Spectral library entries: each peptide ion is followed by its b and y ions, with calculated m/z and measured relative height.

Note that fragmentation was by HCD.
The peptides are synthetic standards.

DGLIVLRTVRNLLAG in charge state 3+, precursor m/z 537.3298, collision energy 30
147.076	110	y2
173.056	50	b2
286.140	150	b3
399.224	20	b4
500.307	20	y9^2
556.849	90	y10^2
606.383	559	y11^2
619.372	40	b11^2
662.925	999	y12^2
675.914	240	b12^2
719.467	150	y13^2
732.456	280	b13^2
747.978	30	y14^2
767.975	50	b14^2
843.505	10	y8

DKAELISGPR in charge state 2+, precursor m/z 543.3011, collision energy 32
175.119	20	y1
244.129	270	b2
272.172	20	y2
279.150	30	b5^2
315.166	190	b3
329.193	120	y3
416.225	370	y4
444.209	100	b4
485.788	270	y9^2
529.309	430	y5
557.293	80	b5
642.393	440	y6
670.377	30	b6
771.436	549	y7
842.473	999	y8

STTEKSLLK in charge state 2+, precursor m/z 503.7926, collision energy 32
147.113	999	y1
189.087	330	b2
260.197	270	y2
373.281	70	y3
409.753	390	y7^2
419.177	60	b4
460.277	160	y8^2
460.313	160	y4
547.272	90	b5
588.408	340	y5
634.304	100	b6
717.451	360	y6
747.388	270	b7
818.498	909	y7
860.472	90	b8

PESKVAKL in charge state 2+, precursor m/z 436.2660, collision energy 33
132.102	260	y1
227.103	250	b2
260.197	360	y2
314.135	320	b3
331.234	180	y3
370.719	50	b7^2
430.302	50	y4
442.230	100	b4
541.298	370	b5
612.335	999	b6
740.430	170	b7

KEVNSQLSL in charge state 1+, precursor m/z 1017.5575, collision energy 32
357.213	210	b3
471.256	240	b4
558.288	310	b5
686.347	529	b6
799.431	999	b7
886.463	380	b8

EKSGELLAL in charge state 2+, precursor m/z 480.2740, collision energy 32
132.102	999	y1
203.139	789	y2
258.145	80	b2
316.223	20	y3
322.666	10	b6^2
345.177	30	b3
379.208	10	b7^2
402.198	20	b4
414.727	20	b8^2
531.241	90	b5
644.325	390	b6
757.409	210	b7
828.446	120	b8

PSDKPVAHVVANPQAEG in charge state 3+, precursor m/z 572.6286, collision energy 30
185.092	10	b2
205.082	50	y2
276.119	60	y3
300.119	30	b3
416.719	50	b8^2
428.214	30	b4
466.253	100	b9^2
501.230	30	y5
515.788	90	b10^2
551.306	140	b11^2
608.328	999	b12^2
656.854	70	b13^2
695.372	20	b7
720.883	140	b14^2
756.402	90	b15^2
832.431	20	b8
931.500	20	b9
1030.568	10	b10
1101.605	20	b11
1215.648	40	b12

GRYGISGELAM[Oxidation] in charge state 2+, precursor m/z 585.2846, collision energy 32
166.053	999	y1
214.130	30	b2
237.090	619	y2
350.174	60	y3
410.701	50	b8^2
434.215	20	b4
467.243	10	b9^2
547.299	100	b5
634.331	70	b6
691.352	70	b7
820.395	969	b8
933.479	480	b9
1004.516	480	b10

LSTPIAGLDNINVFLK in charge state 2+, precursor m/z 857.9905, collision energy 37
147.113	809	y1
201.123	519	b2
260.197	659	y2
399.224	240	b4
407.265	899	y3
506.334	240	y4
620.377	609	y5
733.461	190	y6
847.504	240	y7
962.531	500	y8
1075.615	130	y9
1132.636	549	y10
1203.673	999	y11
1316.757	120	y12
1413.810	120	y13

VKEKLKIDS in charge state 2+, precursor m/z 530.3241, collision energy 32
106.050	80	y1
221.077	330	y2
228.171	280	b2
334.161	50	y3
357.213	220	b3
363.747	30	b6^2
416.742	10	y7^2
420.289	180	b7^2
462.256	300	y4
477.803	589	b8^2
480.790	999	y8^2
485.308	60	b4
575.340	230	y5
598.392	180	b5
703.435	340	y6
726.487	120	b6
832.477	939	y7
839.571	170	b7
954.598	20	b8
960.572	130	y8

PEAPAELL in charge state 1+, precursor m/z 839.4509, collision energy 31
132.102	30	y1
227.103	170	b2
245.186	40	y2
298.140	999	b3
374.229	50	y3
395.193	80	b4
466.230	110	b5
542.318	509	y5
595.272	290	b6
613.356	180	y6
708.356	180	b7

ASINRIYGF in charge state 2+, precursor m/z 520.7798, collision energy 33
159.076	180	b2
166.086	659	y1
223.108	589	y2
271.656	60	b5^2
272.160	20	b3
386.171	100	y3
441.745	40	y7^2
542.305	500	b5
655.389	430	b6
769.399	999	y6
818.452	390	b7
875.473	240	b8
882.483	539	y7
969.515	230	y8

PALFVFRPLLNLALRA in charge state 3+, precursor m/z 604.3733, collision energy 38
169.097	939	b2
246.156	30	y2
282.181	250	b3
359.240	40	y3
416.247	10	b7^2
429.250	40	b4
430.277	60	y4
490.816	30	y9^2
528.318	10	b5
543.361	50	y5
568.867	50	y10^2
642.401	230	y11^2
657.404	90	y6
691.935	460	y12^2
765.469	799	y13^2
770.488	60	y7
822.011	999	y14^2
857.530	749	y15^2
883.572	20	y8
980.625	370	y9